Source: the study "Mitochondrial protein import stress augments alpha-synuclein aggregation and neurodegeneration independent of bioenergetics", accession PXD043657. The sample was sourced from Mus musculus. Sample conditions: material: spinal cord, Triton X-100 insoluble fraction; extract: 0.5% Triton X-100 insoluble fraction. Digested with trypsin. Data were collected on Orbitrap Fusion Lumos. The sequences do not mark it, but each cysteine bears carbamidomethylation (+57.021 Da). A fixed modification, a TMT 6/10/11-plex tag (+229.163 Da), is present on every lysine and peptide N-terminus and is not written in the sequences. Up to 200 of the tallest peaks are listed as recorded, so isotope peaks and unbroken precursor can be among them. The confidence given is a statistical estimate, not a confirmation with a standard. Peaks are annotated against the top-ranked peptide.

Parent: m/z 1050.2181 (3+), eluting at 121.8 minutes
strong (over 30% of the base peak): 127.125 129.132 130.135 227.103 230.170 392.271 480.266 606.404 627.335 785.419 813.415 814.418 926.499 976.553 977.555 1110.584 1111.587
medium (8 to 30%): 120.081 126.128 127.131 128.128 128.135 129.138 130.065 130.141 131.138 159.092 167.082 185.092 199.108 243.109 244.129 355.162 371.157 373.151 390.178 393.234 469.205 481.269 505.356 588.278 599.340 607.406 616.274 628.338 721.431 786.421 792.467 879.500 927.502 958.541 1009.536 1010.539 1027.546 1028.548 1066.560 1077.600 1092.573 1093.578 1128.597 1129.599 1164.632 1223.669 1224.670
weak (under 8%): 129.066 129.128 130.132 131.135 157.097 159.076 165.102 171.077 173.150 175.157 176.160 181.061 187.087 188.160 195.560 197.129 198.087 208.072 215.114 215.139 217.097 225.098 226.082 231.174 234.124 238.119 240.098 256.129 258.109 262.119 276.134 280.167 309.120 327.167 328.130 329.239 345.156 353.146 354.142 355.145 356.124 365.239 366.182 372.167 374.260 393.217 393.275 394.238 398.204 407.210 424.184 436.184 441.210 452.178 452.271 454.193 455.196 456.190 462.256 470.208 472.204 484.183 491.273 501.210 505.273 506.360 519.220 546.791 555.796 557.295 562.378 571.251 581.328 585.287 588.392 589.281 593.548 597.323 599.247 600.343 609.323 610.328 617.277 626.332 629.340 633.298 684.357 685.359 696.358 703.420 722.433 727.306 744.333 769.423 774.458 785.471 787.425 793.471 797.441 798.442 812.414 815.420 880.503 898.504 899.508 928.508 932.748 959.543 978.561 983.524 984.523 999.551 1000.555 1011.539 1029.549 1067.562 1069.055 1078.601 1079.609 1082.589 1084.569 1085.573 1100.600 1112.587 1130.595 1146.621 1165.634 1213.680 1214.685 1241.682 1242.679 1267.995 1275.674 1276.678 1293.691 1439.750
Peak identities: -
Ranking: no peptide assigned